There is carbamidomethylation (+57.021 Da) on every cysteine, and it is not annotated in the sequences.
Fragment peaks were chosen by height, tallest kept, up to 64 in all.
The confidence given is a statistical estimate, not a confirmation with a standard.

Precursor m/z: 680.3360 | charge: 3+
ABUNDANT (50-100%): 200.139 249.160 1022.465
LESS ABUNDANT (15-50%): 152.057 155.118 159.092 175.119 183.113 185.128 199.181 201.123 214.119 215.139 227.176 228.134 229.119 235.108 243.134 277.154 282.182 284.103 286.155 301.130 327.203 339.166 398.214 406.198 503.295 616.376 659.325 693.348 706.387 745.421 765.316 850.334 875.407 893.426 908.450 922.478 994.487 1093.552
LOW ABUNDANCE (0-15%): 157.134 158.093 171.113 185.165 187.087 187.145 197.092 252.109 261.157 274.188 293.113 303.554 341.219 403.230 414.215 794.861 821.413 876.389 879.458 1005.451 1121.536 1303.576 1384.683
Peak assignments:
y2: 261.157
y3: 398.214
y5: 659.325
y7: 875.407
y8: 1022.465
y9: 1121.536
b2: 277.154
b3: 406.198
y8-NH3: 1005.451
a2: 249.160
int(NLV): 327.203
int(WNL): 414.215
imm W: 159.092
Top candidate: YLEVWNLVFSEFNHNK (0.99)
Mods: none | Precursor mass error: -4.3 ppm | Intensity explained: 25% | Backbone bonds with an ion: 8 of 15 | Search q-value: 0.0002 | Protein match: Alanine--tRNA ligase (alaS, P67010) | Residues: 198-213 | Species: Staphylococcus aureus | Neutral mass: 2037.986 Da | Order not fixed by the main ion series: Y1-L2, V4-L7, S10-E11, F12-N13, N15-K16

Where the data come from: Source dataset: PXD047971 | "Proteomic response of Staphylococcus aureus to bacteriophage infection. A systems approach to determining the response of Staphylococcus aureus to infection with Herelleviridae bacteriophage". The specimen is from Staphylococcus aureus. Recorded for this sample: strain: SA191REV (sequence type 239); material: cells; medium: LB. Proteins were proteolysed with trypsin. The instrument used was Q Exactive HF.